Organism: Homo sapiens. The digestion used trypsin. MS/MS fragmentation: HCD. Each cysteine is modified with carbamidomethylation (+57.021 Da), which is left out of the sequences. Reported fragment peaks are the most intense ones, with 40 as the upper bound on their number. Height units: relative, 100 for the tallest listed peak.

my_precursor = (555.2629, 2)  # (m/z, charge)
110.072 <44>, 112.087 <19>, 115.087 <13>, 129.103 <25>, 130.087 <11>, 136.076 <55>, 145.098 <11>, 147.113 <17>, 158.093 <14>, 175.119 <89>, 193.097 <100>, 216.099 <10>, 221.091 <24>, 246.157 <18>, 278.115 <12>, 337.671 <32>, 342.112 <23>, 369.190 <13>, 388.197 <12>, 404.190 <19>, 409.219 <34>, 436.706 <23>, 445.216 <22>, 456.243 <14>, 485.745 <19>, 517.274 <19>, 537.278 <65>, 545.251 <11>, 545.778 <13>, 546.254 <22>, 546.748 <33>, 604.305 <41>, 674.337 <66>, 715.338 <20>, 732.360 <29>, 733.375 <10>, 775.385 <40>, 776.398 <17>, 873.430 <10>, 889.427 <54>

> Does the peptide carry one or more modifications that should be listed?
No, there is none to report.

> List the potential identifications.
- GYNTHQYAR (confident)

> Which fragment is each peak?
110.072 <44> imm H, 112.087 <19> imm R-NH3, 115.087 <13> ?, 129.103 <25> ?, 130.087 <11> ?, 136.076 <55> imm Y, 145.098 <11> ?, 147.113 <17> ?, 158.093 <14> y1-NH3, 175.119 <89> y1, 193.097 <100> a2, 216.099 <10> internal NT, 221.091 <24> b2, 246.157 <18> y2, 278.115 <12> internal YN, 337.671 <32> y5++, 342.112 <23> ?, 369.190 <13> ?, 388.197 <12> y6++, 404.190 <19> ?, 409.219 <34> y3, 436.706 <23> y7-NH3++, 445.216 <22> y7++, 456.243 <14> ?, 485.745 <19> ?, 517.274 <19> ?, 537.278 <65> y4, 545.251 <11> ?, 545.778 <13> ?, 546.254 <22> prec-H2O++, 546.748 <33> prec-NH3++, 604.305 <41> ?, 674.337 <66> y5, 715.338 <20> ?, 732.360 <29> ?, 733.375 <10> ?, 775.385 <40> y6, 776.398 <17> ?, 873.430 <10> ?, 889.427 <54> y7

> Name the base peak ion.
Ion a2 is the peak at m/z 193.097: the first 2 residues (GY), charge 1+, minus CO.

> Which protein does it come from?
Protein Wnt-7a (WNT7A, O00755), residues 312 to 320.

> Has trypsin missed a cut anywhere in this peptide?
Zero.

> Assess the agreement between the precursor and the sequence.
The calculated m/z comes out at 555.2598, for an error of +5.6 ppm.